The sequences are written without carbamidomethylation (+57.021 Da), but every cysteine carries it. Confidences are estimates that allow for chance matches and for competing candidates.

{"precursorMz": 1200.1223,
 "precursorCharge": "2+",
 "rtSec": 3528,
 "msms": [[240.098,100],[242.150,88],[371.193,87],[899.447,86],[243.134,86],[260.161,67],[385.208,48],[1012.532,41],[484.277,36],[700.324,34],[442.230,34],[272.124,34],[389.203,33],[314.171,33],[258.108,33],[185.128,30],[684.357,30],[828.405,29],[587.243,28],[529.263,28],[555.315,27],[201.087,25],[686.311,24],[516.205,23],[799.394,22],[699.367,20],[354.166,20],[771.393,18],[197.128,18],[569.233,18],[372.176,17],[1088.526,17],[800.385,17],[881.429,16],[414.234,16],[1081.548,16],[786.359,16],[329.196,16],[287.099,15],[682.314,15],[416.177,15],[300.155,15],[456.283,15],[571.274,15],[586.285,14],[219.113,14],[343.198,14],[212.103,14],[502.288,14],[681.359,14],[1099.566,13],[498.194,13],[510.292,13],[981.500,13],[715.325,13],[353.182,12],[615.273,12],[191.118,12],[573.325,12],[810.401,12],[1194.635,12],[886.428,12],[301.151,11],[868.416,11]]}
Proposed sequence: IAEAVAESGAISIVGGGDSAAAIEQL
Confidence: very strong, 99%
Mods: none | Chemical formula: C102H171N27O39 | Monoisotopic mass: 2398.2227 Da | Bonds covered: 16 of 25 | Protein: Phosphoglycerate kinase (pgk, L7VTZ3) | Location: 338-363 | Measured neutral mass: 2398.230 Da | Termini: one end was not made by the enzyme
Labelled peaks: y2 = 260.161, y3 = 389.203, y4 = 502.288, y5 = 573.325, y12 = 1088.526, b2 = 185.128, b3 = 314.171, b4 = 385.208, b5 = 484.277, b6 = 555.315, b7 = 684.357, b8 = 771.393, b9 = 828.405, b10 = 899.447, b11 = 1012.532, b12 = 1099.566, y2-H2O = 242.150, y2-NH3 = 243.134, y3-H2O = 371.193, y3-NH3 = 372.176, b9-H2O = 810.401, b10-H2O = 881.429, b12-H2O = 1081.548, b13-H2O = 1194.635, a5 = 456.283, AE internal = 201.087, EQ-H2O internal = 240.098, EQ internal = 258.108, AEA internal = 272.124, GGGD internal = 287.099, EAV internal = 300.155, SAAA internal = 301.151, AIEQ internal = 442.230

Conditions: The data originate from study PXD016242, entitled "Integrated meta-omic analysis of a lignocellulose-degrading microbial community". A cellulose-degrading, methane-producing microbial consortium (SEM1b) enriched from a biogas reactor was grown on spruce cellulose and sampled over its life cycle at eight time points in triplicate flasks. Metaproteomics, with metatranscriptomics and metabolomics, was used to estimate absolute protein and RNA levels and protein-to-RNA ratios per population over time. Conditions of this sample: organism: SEM1b microbial consortium (Ruminiclostridium thermocellum, Coprothermobacter proteolyticus, Methanothermobacter thermautotrophicus and others); material: cells from culture; medium: spruce cellulose medium; time: 38 h. Enzyme: trypsin. Instrument used: Q Exactive. Fragmentation used: HCD.